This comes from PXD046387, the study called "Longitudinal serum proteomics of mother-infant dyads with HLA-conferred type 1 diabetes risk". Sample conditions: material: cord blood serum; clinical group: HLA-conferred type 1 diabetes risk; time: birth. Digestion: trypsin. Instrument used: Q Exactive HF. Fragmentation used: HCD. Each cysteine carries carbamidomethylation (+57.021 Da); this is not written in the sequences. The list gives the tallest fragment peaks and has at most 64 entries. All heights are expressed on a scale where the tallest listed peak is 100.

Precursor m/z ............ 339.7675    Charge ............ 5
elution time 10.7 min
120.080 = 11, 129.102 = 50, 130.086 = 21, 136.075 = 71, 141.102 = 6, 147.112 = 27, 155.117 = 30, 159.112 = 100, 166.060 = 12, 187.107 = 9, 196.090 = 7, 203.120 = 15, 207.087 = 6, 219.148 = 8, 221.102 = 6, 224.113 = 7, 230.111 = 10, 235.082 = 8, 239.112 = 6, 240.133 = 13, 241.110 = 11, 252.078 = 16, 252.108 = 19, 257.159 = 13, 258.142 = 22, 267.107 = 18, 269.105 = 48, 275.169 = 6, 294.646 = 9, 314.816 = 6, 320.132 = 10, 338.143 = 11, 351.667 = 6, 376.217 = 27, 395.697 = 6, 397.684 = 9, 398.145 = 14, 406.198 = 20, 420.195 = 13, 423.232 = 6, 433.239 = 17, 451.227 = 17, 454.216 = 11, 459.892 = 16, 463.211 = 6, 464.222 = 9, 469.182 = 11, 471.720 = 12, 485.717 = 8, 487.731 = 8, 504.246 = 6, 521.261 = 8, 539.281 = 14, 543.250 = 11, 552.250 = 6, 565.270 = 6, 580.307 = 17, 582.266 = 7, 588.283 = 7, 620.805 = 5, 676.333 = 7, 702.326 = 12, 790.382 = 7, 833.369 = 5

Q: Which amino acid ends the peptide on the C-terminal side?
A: Lysine, K.

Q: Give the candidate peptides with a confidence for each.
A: SVMHEALHNHYTQK (confidence 0.99)

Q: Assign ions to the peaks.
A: 129.10 [y1-H2O] | 130.09 [y1-NH3] | 136.08 [Y immonium] | 147.11 [y1] | 159.11 [a2] | 187.11 [b2] | 257.16 [y2-H2O] | 258.14 [y2-NH3] | 275.17 [y2] | 320.13 [int. HEA-H2O] | 338.14 [int. HEA] | 376.22 [y3] | 395.70 [y6²⁺] | 398.15 [int. MHE] | 451.23 [int. HEAL] | 459.89 [y11³⁺] | 464.22 [y7²⁺] | 469.18 [int. MHEA] | 539.28 [y4] | 620.81 [y10²⁺] | 676.33 [y5] | 790.38 [y6]

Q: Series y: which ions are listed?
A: y1, y2, y3, y4, y5, y6, y7, y10 and y11.

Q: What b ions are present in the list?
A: b2.

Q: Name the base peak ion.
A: You are looking at a2 at m/z 159.112, which corresponds to the first 2 residues (SV), charge 1+, minus CO.

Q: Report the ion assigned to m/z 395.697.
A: It is y6²⁺ at m/z 395.697: the last 6 residues (NHYTQK), charge 2+.